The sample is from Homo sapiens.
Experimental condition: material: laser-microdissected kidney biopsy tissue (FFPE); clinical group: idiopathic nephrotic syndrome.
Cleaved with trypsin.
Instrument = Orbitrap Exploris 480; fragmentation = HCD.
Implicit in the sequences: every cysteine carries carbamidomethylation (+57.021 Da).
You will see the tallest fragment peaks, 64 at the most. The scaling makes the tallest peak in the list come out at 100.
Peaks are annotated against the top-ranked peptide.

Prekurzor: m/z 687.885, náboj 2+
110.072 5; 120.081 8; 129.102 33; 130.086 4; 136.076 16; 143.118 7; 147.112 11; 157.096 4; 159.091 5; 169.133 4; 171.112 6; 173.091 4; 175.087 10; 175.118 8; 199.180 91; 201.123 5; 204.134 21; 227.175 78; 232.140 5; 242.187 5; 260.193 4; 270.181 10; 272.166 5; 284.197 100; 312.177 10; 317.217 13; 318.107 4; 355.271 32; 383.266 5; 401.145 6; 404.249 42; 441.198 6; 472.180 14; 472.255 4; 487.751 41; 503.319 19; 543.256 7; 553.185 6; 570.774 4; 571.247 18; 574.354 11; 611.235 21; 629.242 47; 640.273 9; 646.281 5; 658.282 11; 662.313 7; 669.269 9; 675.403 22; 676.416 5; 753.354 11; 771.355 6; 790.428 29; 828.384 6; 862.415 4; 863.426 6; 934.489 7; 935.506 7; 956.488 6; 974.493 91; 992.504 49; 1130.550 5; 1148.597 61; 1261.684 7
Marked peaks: 147.112: y1, 204.134: y2, 317.217: y3, 404.249: y4, 503.319: y5, 574.354: y6, 675.403: y7, 790.428: y8, 992.504: y9, 1148.597: y11, 1261.684: y12, 227.175: b2, 284.197: b3, 383.266: b4, 129.102: y1-H2O, 130.086: y1-NH3, 974.493: y9-H2O, 487.751: y9-H2O^2, 199.180: a2, 355.271: a4, 143.118: LG-CO internal, 157.096: GV internal, 171.112: LG internal, 173.091: TA internal, 201.123: SL internal, 270.181: LGV internal, 318.107: W[Oxidation]D internal, 472.255: LGVW[Oxidation] internal, 159.091: W immonium
Best candidate: ILGVW[Oxidation]DTAVSLGK
Match confidence: 0.90
Intensity explained: 72%
Bonds covered: 12 of 12
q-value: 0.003
Species: Homo sapiens